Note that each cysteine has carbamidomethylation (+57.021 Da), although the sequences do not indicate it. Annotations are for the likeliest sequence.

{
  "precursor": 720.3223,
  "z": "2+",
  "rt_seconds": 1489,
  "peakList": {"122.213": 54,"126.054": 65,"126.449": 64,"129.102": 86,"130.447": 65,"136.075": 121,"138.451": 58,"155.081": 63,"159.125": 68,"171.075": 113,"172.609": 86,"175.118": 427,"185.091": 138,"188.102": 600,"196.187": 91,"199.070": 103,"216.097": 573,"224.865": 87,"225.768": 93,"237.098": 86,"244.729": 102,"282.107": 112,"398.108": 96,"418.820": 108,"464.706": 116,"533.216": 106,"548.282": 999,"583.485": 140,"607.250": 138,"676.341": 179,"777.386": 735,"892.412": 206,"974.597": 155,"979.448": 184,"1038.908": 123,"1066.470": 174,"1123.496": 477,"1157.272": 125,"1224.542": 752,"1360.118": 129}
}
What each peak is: 175.118 [y1], 548.282 [y4], 676.341 [y5], 777.386 [y6], 892.412 [y7], 979.448 [y8], 1066.470 [y9], 1123.496 [y10], 1224.542 [y11], 216.097 [b2], 199.070 [b2-NH3], 188.102 [a2]
Match: NTTGSSDTQPFER, very strong
Elemental formula: C58H90N18O25 | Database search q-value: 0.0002 | Protein: Protein SPT23 (SPT23, P35210) | Protein's organism: Saccharomyces cerevisiae | Precursor neutral mass: 1438.630 Da | Residues whose order the peaks leave open: N1-T2, P10-E12

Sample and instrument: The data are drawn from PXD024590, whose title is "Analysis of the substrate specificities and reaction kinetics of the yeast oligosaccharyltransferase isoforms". Taxon: Saccharomyces cerevisiae. The study compares the two isoforms of the yeast oligosaccharyltransferase complex, containing either Ost3p or Ost6p, purified from engineered strains that express only one isoform. Mass spectrometry of the purified complexes measured glycosylation site occupancy (after EndoH treatment) and site-specific glycan profiles on the complex glycoproteins Stt3p, Wbp1p and Ost1p. Kinetic assays with synthetic peptides and lipid-linked oligosaccharides were done separately by UPLC. Sample conditions: strain: BY4742 derivative; material: purified oligosaccharyltransferase complex; genotype: OST3 complex only (ost6 deletion, OST3 overexpression, OST4-1D4 tag); extract: tryptic peptides, EndoH deglycosylated. The proteins had been digested by trypsin. Spectra from Q Exactive, fragmentation method HCD.